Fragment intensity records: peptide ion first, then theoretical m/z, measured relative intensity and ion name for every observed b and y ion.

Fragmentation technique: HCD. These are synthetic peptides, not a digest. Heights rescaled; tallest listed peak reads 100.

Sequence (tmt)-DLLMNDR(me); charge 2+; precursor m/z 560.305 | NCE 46
189.135 100 y1
304.162 8 y2
345.197 58 b1
418.204 3 y3
458.281 47 b2
549.245 4 y4
571.365 29 b3
662.329 4 y5
702.406 7 b4
775.413 10 y6
931.476 2 b6

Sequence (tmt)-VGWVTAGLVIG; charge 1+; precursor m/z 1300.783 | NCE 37
329.239 30 b1
386.260 53 b2
572.339 100 b3
671.408 67 b4
772.456 52 b5
843.493 29 b6
900.514 91 b7
1013.598 45 b8
1112.667 17 b9
1225.751 4 b10

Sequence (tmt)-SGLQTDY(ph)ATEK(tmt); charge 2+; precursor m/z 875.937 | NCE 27
317.202 49 b1
374.224 18 b2
376.276 100 y1
487.308 71 b3
505.318 30 y2
606.366 25 y3
615.366 71 b4
677.403 15 y4
716.414 27 b5
831.441 100 b6
920.433 97 y5
1035.460 26 y6
1074.471 13 b7
1136.507 36 y7
1246.555 18 b9
1375.598 28 b10
1377.650 13 y9
1434.672 14 y10

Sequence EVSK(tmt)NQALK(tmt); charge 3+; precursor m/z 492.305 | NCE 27
229.118 10 b2
376.276 70 y1
394.229 12 b5^2
458.258 6 b6^2
489.360 100 y2
493.777 10 b7^2
560.397 73 y3
623.898 40 y7^2
673.408 14 b4
688.456 6 y4

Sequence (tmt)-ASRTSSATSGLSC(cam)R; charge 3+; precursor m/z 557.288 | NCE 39
175.119 64 y1
268.136 2 y4^2
272.674 23 b3^2
301.207 4 b1
323.198 6 b4^2
335.150 8 y2
366.714 6 b5^2
388.239 7 b2
410.230 13 b6^2
422.182 23 y3
445.748 8 b7^2
496.272 15 b8^2
535.266 15 y4
539.788 18 b9^2
568.299 100 b10^2
592.287 47 y5
624.841 62 b11^2
668.357 46 b12^2
679.319 58 y6
685.328 6 y13^2
748.372 21 b13^2
780.367 37 y7
819.452 4 b6
851.404 20 y8
938.436 14 y9
1025.468 10 y10
1126.516 8 y11
1135.590 5 b10

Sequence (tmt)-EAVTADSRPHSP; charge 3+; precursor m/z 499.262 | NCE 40
116.071 78 y1
203.103 32 y2
340.162 3 y3
340.677 4 y6^2
359.213 36 b1
430.250 100 b2
437.214 2 y4
529.318 70 b3
530.285 26 b8^2
578.812 19 b9^2
630.366 24 b4
647.341 20 b10^2
680.347 17 y6
690.857 5 b11^2
701.403 7 b5
795.374 9 y7
816.430 45 b6
866.411 4 y8
903.462 4 b7
967.459 4 y9

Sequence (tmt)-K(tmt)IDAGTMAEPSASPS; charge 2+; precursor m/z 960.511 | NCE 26
203.103 70 y2
290.135 25 y3
361.172 1 y4
545.257 66 y6
587.428 6 b1
588.347 11 b7^2
623.865 20 b8^2
688.386 100 b9^2
700.512 4 b2
736.913 14 b10^2
745.336 1 y8
780.429 26 b11^2
815.539 18 b3
815.947 34 b12^2
859.463 71 b13^2
886.576 3 b4
907.990 2 b14^2
943.598 2 b5
1044.645 5 b6
1175.686 7 b7
1246.723 11 b8
1375.766 43 b9
1559.850 1 b11
1630.887 3 b12
1717.919 2 b13

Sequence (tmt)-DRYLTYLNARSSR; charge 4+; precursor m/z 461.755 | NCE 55
169.100 4 y4^3
175.119 90 y1
251.153 100 b2^2
262.151 24 y2
288.664 11 y5^2
332.684 22 b3^2
345.197 84 b1
349.183 48 y3
389.226 11 b4^2
402.228 6 y7^2
439.750 9 b5^2
483.759 4 y8^2
499.279 3 b10^3
501.298 4 b2
521.282 3 b6^2
534.283 7 y9^2
664.362 2 b3
670.364 1 b9^2
777.446 1 b4
878.493 2 b5

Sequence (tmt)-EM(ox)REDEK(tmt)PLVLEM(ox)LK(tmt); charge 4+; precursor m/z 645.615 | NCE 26
318.701 20 y3^2
359.213 20 b1
376.276 80 y1
453.713 60 b5^2
489.360 60 y2
567.980 60 b10^3
605.674 80 b11^3
636.395 40 y3
648.689 100 b12^3
697.700 80 b13^3
735.395 40 b14^3
741.083 20 y14^3
765.438 20 y4
837.517 40 y10^2

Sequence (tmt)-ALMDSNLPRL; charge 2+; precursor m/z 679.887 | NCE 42
132.102 2 y1
288.203 3 y2
301.207 100 b1
385.256 54 y3
414.291 65 b2
498.340 11 y4
545.332 30 b3
612.383 5 y5
614.339 5 b9^2
660.359 84 b4
699.415 85 y6
747.391 33 b5
814.442 9 y7
861.434 67 b6
945.482 18 y8
974.518 11 b7
1058.566 12 y9

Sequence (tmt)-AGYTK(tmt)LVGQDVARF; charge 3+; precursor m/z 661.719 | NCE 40
120.081 15 immonium F
166.086 9 y1
301.207 34 b1
322.187 8 y2
358.229 22 b2
393.224 10 y3
490.302 48 b5^2
492.293 100 y4
521.292 22 b3
546.845 48 b6^2
596.379 31 b7^2
607.320 7 y5
622.340 11 b4
624.889 12 b8^2
681.409 2 y10^2
688.919 9 b9^2
731.933 4 y11^2
735.378 3 y6
746.432 69 b10^2
792.400 23 y7
795.966 8 b11^2
831.485 9 b12^2
841.975 24 y13^2
891.468 13 y8
1004.552 8 y9

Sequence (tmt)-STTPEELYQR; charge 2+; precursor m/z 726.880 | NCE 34
175.119 64 y1
317.202 18 b1
418.250 9 b2
466.241 9 y3
519.298 73 b3
579.325 36 y4
708.367 27 y5
745.393 27 b5
874.436 100 b6
934.463 64 y7
987.520 55 b7
1035.510 27 y8
1136.558 36 y9
1150.583 36 b8
1278.641 9 b9

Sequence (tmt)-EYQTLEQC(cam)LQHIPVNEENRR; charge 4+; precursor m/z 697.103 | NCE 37
175.119 39 y1
223.135 8 y3^2
235.121 1 y5^3
287.656 4 y4^2
331.220 7 y2
359.213 26 b1
409.199 2 y6^2
421.890 4 y10^3
445.263 7 y3
458.733 2 y7^2
502.271 2 y12^3
507.260 90 y8^2
522.276 36 b2
555.614 4 y13^3
563.802 35 y9^2
574.306 6 y4
598.301 1 y14^3
632.331 51 y10^2
650.335 74 b3
696.361 39 y11^2
703.348 2 y5
751.382 100 b4
752.903 39 y12^2
817.391 5 y6
830.404 4 b11^2
832.918 40 y13^2
864.466 45 b5
896.947 29 y14^2
916.460 3 y7
961.469 33 y15^2
993.509 42 b6
1013.512 38 y8
1018.011 10 y16^2
1068.534 5 y17^2
1121.568 14 b7
1126.596 5 y9
1281.598 5 b8
1394.682 2 b9
1522.741 3 b10